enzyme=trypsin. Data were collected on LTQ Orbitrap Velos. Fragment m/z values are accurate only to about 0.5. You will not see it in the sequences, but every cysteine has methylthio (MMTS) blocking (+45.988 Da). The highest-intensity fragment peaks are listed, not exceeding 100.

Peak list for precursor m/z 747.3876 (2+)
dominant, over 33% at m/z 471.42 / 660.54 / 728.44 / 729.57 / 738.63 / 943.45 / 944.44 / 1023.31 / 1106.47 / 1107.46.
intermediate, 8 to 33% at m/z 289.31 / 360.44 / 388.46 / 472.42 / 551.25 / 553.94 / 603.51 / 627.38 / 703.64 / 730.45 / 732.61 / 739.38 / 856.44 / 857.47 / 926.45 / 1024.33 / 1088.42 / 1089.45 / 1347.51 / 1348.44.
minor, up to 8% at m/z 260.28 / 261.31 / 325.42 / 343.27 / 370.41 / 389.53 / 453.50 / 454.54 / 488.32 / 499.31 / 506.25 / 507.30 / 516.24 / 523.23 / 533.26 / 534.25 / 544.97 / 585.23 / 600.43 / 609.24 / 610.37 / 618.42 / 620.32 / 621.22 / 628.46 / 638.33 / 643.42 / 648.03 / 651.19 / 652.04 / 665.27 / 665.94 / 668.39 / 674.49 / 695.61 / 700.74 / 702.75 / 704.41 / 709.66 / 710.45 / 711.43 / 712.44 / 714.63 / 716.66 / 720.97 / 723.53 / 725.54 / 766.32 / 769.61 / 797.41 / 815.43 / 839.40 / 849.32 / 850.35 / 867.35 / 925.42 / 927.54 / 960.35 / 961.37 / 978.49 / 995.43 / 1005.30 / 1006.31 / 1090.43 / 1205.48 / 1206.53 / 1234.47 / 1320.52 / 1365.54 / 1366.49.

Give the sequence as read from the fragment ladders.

In neutral form, the 2+ precursor at m/z 747.3876 has a mass of 1492.761 Da.

The y-ion series, read from the C-terminus, with a start of 19.018 (water plus a proton):
y2 260.28: +241.26 = perhaps K/Q + L/I (order unknown)
y4 471.42: +211.14 = perhaps N + P (order unknown)
y5 627.38: +155.96 = R
y6 728.44: +101.06 = T
y7 856.44: +128.00 = K/Q
y8 943.45: +87.01 = S
y9 1106.47: +163.02 = Y
y10 1205.48: +99.01 = V
Between the last y ion and the whole peptide (MH+): 288.29 = a gap of unknown composition

Take a proton (1.007) as the start and read the b series from the N-terminus:
b ion 289.31: +288.30 = a gap of unknown composition
b ion 551.25: +261.94 = a gap of unknown composition
b ion 638.33: +87.08 = S
b ion 766.32: +127.99 = K/Q
b ion 867.35: +101.03 = T
b ion 1023.31: +155.96 = R
b ion 1234.47: +211.16 = perhaps N + P (order unknown)
b ion 1347.51: +113.04 = L/I
Last b ion to MH+ minus water: 128.25 = K/Q

Reading, N- to C-terminus: (288.30 Da)VYS(K/Q)TR(211.16 Da)L(K/Q) (unresolved stretches are given as masses). Any L could be I.

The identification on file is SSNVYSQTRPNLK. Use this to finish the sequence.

- SSN: calculated 288.107, observed 288.30
- PN: calculated 211.096, observed 211.16
The peptide's calculated mass is 1492.763 Da.

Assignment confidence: 99%
Interpreted peaks: 1106.47 [y9+], 943.45 [y8+], 738.63 [precursor-H2O++], 1023.31 [b9+], 1107.46 [y9+ 13C], 471.42 [y4+], 944.44 [y8+ 13C], 660.54 [y11++], 728.44 [y6+], 603.51 [y10++], 553.94 [y9++], 1024.33 [b9+ 13C], 856.44 [y7+], 627.38 [y5+], 1089.45 [y9-NH3+], 1347.51 [b12+], 926.45 [y8-NH3+], 857.47 [y7+ 13C], 551.25 [b5+], 1088.42 [y9-H2O+], 289.31 [b3+], 1348.44 [b12+ 13C], 925.42 [y8-H2O+], 1205.48 [y10+], 628.46 [y5+ 13C], 927.54 [y8-NH3+ 13C], 534.25 [b5-NH3+], 1090.43 [y9-NH3+ 13C], 523.23 [a5+], 711.43 [y6-NH3+], 1234.47 [b11+], 638.33 [b6+], 621.22 [b6-NH3+], 849.32 [b8-H2O+], 533.26 [b5-H2O+], 867.35 [b8+], 620.32 [b6-H2O+], 766.32 [b7+], 260.28 [y2+]